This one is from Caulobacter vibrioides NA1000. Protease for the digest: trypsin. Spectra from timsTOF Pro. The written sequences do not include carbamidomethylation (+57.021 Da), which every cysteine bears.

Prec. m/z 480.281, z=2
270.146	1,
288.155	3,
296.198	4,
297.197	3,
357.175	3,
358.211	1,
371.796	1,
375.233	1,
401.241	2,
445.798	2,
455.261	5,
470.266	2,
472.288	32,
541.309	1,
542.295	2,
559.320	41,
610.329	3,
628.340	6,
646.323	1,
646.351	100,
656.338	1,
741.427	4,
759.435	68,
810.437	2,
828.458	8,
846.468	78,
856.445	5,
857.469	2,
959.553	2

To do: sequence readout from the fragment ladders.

The precursor ion at m/z 480.281 carries charge 2+, so its neutral mass is 958.547 Da.

y series read C-terminus first; origin at water plus a proton (19.018):
y ion 375.233: +356.215 = an open gap
y ion 472.288: +97.055 = P
y ion 559.320: +87.032 = S
y ion 646.351: +87.031 = S
y ion 759.435: +113.084 = L/I
y ion 846.468: +87.033 = S
Gap from the last y ion to MH+: 113.09 = L/I

Reading, N- to C-terminus: LSLSSP{356.215} (unresolved stretches are given as masses). I and L are not distinguished.

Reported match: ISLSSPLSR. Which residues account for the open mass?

The gap of 356.215 is LSR, calculated 356.217.
The whole peptide comes to 958.545 Da, against 958.547 measured.

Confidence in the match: high, 99%
Fragment assignments: internal SLS-18 = 270.146 | internal SLS = 288.155 | b3-18 = 296.198 | y3-17 = 358.211 | y3 = 375.233 | b4 = 401.241 | y4-17 = 455.261 | b5-18 = 470.266 | y4 = 472.288 | y5-18 = 541.309 | y5-17 = 542.295 | y5 = 559.320 | y6-18 = 628.340 | y6 = 646.351 | y7-18 = 741.427 | y7 = 759.435 | y8-18 = 828.458 | y8 = 846.468 | p = 959.553